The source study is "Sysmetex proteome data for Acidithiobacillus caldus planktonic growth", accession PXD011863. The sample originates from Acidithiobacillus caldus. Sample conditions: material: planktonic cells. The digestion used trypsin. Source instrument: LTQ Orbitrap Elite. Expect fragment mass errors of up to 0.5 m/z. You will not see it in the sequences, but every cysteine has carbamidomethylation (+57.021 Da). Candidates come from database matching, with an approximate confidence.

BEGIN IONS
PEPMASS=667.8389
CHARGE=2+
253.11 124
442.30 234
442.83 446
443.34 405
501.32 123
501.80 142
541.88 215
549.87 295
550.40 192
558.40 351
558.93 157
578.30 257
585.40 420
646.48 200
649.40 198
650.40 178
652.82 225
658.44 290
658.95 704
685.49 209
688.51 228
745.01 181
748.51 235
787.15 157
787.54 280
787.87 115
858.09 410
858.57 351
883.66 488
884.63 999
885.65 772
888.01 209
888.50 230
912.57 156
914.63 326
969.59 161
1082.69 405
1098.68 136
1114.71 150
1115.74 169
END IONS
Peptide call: unidentified